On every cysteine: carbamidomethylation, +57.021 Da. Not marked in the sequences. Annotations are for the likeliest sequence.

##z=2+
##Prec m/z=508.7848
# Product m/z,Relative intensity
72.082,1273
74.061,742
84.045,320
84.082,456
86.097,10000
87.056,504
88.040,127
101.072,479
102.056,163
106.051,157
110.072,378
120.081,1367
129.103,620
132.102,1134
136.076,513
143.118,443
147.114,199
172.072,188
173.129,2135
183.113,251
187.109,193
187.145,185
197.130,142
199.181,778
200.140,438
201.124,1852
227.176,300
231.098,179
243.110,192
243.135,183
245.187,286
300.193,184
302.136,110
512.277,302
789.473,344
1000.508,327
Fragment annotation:
mz,ion
72.082,immonium V
74.061,a1
84.045,immonium E-H2O
86.097,immonium L/I
87.056,immonium N
102.056,immonium E
132.102,y1
172.072,internal GN
173.129,a2
183.113,b2-H2O
201.124,b2
227.176,y2-H2O
231.098,internal TE
243.110,internal AGN
245.187,y2
300.193,b3
302.136,internal TEA
512.277,b5-H2O
Top candidate: TVVTEAGNLL (0.55)
Observed mass: 1015.555 Da

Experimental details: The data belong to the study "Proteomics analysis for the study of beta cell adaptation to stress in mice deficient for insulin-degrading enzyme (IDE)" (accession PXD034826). Biological source: Mus musculus. Experimental condition: strain: NOD; material: pancreatic islets. The digesting enzyme was trypsin. Which instrument? timsTOF. The software merged each recognised isotope cluster into one peak at charge 1.